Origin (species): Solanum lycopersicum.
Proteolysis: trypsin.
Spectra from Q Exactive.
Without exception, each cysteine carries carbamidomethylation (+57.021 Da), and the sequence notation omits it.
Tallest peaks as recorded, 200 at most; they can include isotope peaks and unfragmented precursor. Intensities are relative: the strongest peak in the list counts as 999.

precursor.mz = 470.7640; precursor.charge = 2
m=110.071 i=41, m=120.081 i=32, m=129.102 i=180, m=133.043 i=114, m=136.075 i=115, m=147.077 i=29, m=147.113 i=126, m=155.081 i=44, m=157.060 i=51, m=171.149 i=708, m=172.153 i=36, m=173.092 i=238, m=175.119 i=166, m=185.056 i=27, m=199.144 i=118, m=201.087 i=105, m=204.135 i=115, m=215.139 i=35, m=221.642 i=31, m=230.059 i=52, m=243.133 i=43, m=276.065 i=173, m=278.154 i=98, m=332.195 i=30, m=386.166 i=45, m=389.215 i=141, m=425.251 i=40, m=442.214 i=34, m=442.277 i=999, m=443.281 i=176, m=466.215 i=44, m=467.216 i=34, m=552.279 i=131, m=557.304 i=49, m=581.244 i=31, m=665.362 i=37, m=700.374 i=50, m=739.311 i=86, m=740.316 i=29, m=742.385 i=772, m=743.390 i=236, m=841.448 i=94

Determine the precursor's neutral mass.
939.513 Da; that is (m/z − 1.00728) times 2.

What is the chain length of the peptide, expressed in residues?
It has 9 residues.

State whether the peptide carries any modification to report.
Negative.

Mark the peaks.
y1 175.119
y4 442.277
y4(2+) 221.642
y5 557.304
y7 742.385
y8 841.448
b2 199.144
y4-NH3 425.251
a2 171.149
a2 M+1 172.153
y4 M+1 443.281
y7 M+1 743.390

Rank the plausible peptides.
VVGQDPAVR
Posterior probability: 0.99
Likely interfering peptide: CDLYGQGK, charge 2, m/z 470.71; its peaks: y1 147.113, y2 204.135, b2 276.065, y3 332.195, y4 389.215, y5 552.279, y6 665.362